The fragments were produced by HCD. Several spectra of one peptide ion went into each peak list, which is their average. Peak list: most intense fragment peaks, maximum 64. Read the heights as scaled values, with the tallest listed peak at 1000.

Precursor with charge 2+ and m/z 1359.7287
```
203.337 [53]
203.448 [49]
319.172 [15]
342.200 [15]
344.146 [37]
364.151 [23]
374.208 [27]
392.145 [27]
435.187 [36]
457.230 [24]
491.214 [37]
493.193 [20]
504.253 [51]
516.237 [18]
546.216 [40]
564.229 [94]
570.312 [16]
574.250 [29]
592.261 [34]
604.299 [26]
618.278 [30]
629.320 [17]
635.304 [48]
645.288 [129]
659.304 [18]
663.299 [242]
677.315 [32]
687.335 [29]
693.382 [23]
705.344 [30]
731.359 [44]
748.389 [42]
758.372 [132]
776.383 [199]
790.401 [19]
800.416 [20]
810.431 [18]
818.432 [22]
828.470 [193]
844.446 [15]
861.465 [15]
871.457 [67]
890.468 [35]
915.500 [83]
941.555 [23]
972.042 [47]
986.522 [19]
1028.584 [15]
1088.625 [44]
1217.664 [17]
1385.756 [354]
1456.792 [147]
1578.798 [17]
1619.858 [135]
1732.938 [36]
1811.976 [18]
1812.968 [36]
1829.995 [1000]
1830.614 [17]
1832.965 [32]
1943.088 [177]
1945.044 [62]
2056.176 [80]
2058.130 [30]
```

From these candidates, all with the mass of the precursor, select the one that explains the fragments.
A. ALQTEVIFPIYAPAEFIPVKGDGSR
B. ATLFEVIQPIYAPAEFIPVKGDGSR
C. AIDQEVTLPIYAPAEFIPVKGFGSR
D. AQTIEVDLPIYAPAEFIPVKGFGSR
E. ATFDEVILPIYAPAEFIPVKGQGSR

Answer E: ATFDEVILPIYAPAEFIPVKGQGSR. Matched b and y ions per candidate: 3 for A, 4 for B, 1 for C, 2 for D and 23 for E.

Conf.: firm
Identified fragments: 319.172 (y3), 342.200 (int(EVI)), 344.146 (int(DEV)), 364.151 (int(TFD)), 374.208 (int(PIY)), 392.145 (int(FDE)), 435.187 (b4), 457.230 (int(DEVI)), 491.214 (int(FDEV)), 493.193 (int(TFDE)), 504.253 (y5), 546.216 (b5-H2O), 564.229 (b5), 635.304 (a6), 645.288 (b6-H2O), 663.299 (b6), 693.382 (y13^2+), 748.389 (a7), 758.372 (b7-H2O), 776.383 (b7), 810.431 (y15^2+), 828.470 (y8), 871.457 (b8-H2O), 915.500 (y17^2+), 941.555 (y9), 972.042 (y18^2+), 986.522 (b9), 1028.584 (y19^2+), 1088.625 (y10), 1217.664 (y11), 1385.756 (y13), 1456.792 (y14), 1619.858 (y15), 1732.938 (y16), 1811.976 (y17-H2O), 1812.968 (y17-NH3), 1829.995 (y17), 1943.088 (y18), 2056.176 (y19)